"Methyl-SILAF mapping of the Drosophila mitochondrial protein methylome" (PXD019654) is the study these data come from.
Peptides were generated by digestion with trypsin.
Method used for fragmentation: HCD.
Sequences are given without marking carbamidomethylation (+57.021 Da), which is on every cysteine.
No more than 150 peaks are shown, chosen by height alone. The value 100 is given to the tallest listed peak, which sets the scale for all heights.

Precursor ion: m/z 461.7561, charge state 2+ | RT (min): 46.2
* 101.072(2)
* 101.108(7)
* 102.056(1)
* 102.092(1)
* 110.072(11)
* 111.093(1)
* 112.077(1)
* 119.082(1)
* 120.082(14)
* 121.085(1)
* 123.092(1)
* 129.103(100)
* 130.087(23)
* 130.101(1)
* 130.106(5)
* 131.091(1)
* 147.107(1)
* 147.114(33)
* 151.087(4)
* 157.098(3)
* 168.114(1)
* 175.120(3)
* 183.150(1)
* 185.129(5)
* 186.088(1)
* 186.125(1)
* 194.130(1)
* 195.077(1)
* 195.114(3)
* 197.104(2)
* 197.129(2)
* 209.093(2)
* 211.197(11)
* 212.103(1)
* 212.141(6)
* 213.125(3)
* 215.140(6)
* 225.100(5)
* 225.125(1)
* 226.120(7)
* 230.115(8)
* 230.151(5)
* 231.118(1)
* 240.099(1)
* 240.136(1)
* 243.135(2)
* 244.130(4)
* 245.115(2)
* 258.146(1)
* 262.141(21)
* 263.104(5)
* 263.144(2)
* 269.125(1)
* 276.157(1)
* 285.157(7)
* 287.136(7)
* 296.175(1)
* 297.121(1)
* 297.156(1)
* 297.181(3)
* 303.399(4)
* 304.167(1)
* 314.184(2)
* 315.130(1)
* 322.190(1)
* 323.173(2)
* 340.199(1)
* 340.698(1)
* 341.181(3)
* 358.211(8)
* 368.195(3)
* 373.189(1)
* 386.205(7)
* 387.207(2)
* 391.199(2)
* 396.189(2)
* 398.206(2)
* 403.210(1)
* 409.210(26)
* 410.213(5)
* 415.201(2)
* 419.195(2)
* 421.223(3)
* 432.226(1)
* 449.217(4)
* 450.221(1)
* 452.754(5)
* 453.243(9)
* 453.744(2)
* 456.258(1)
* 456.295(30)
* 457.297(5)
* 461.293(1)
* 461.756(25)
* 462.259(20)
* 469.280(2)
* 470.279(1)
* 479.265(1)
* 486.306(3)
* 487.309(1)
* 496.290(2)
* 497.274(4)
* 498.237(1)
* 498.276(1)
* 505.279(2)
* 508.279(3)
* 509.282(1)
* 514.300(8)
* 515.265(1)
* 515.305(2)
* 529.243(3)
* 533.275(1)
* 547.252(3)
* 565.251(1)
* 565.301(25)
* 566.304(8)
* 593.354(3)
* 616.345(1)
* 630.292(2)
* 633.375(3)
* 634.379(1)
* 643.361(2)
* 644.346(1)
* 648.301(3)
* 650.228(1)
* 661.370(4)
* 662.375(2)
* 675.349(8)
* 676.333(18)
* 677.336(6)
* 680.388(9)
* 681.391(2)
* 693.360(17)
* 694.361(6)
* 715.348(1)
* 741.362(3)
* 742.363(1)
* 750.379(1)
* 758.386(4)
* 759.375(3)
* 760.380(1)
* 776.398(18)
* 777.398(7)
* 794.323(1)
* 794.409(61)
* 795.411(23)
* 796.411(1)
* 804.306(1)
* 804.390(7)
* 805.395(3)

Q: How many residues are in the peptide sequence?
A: Number of residues: 8.

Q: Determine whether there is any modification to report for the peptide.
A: Nope.

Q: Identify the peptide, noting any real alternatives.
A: KTQGVFDK (prob. 99%)

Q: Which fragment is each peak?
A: 101.072 = immonium Q, 101.108 = a1, 120.082 = immonium F, 121.085 = immonium F 13C, 129.103 = y1-H2O, 130.087 = y1-NH3, 130.106 = y1-H2O 13C, 131.091 = y1-NH3 13C, 147.114 = y1, 157.098 = int. GV, 186.088 = int. QG, 212.103 = int. TQ-H2O, 212.141 = b2-H2O, 213.125 = b2-NH3, 230.115 = int. TQ, 230.151 = b2, 231.118 = int. TQ 13C, 244.130 = y2-H2O, 245.115 = y2-NH3, 262.141 = y2, 263.104 = int. FD, 263.144 = y2 13C, 269.125 = int. TQG-H2O, 285.157 = int. QGV, 287.136 = int. TQG, 304.167 = int. GVF, 340.199 = b3-H2O, 341.181 = b3-NH3, 358.211 = b3, 386.205 = int. TQGV, 387.207 = int. TQGV 13C, 391.199 = y3-H2O, 398.206 = b4-NH3, 409.210 = y3, 410.213 = y3 13C, 419.195 = int. GVFD, 432.226 = int. QGVF, 452.754 = precursor-H2O++, 453.243 = precursor-NH3++, 453.744 = precursor-NH3++ 13C, 461.756 = precursor++, 462.259 = precursor++ 13C, 486.306 = a5, 487.309 = a5 13C, 496.290 = b5-H2O, 497.274 = b5-NH3, 498.276 = b5-NH3 13C, 508.279 = y4, 509.282 = y4 13C, 514.300 = b5, 515.305 = b5 13C, 565.301 = y5, 566.304 = y5 13C, 633.375 = a6, 634.379 = a6 13C, 643.361 = b6-H2O, 644.346 = b6-NH3, 661.370 = b6, 662.375 = b6 13C, 675.349 = y6-H2O, 676.333 = y6-NH3, 677.336 = y6-NH3 13C, 693.360 = y6, 694.361 = y6 13C, 758.386 = b7-H2O, 759.375 = b7-NH3, 760.380 = b7-NH3 13C, 776.398 = b7, 777.398 = b7 13C, 794.409 = y7, 795.411 = y7 13C, 796.411 = y7 13C2

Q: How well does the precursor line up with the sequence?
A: Calculation gives m/z 461.7533, hence an error of +6.1 ppm.

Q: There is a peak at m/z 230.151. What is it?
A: The ion b2 accounts for m/z 230.151: the first 2 residues (KT), charge 1+.

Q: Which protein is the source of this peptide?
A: NADH dehydrogenase [ubiquinone] 1 alpha subcomplex subunit 8 (CG3683-RA, B3DML8), residues 130 to 137 (shared; other genes: 1).